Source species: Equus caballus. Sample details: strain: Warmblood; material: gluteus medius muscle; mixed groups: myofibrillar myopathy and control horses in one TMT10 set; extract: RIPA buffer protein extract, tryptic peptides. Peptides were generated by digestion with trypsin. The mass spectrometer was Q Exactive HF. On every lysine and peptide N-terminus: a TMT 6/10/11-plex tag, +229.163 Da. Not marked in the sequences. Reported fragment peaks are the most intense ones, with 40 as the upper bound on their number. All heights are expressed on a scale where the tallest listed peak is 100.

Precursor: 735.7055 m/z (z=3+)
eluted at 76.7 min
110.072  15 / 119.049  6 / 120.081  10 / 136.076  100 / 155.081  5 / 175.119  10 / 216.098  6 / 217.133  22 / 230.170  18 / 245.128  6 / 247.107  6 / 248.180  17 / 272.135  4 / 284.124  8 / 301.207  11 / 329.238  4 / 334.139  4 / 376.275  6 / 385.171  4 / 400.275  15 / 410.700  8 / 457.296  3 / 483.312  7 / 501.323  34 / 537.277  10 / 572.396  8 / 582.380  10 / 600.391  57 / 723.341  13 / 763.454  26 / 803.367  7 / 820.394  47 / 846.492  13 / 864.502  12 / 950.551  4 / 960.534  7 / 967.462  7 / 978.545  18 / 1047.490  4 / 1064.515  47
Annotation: y1 = 175.119 | y4 = 537.277 | y6 = 723.341 | y7 = 820.394 | y7 2+ = 410.700 | y8 = 967.462 | y9 = 1064.515 | y13 2+ = 803.367 | b1 = 301.207 | b2 = 400.275 | b3 = 501.323 | b4 = 600.391 | b5 = 763.454 | b6 = 864.502 | b7 = 978.545 | y2-NH3 = 272.135 | y9-NH3 = 1047.490 | b3-H2O = 483.312 | b4-H2O = 582.380 | b6-H2O = 846.492 | b7-H2O = 960.534 | a4 = 572.396 | a7 = 950.551 | int PG = 155.081 | int TN = 216.098 | int PF-CO = 217.133 | int PF = 245.128 | int PGE = 284.124 | int PGET = 385.171 | F immonium = 120.081 | Y immonium = 136.076 | cleaved tag = 230.170
Match: AVTVYTNYPFPGETFNR
Confidence: very strong
Lower-ranked matches: none
Formula: C100[13C]4H150N23[15N]O29
Monoisotopic mass: 2204.1105 Da
Explained intensity: 90%
Bond coverage: 13 of 16
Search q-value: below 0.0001
Protein: Glycogen debranching enzyme (AGL, A8BQB4)
Location: 43-59
Organism: Equus caballus
Measured neutral mass: 2204.095 Da
Order not fixed by the main ion series: G12-E13, T14-N16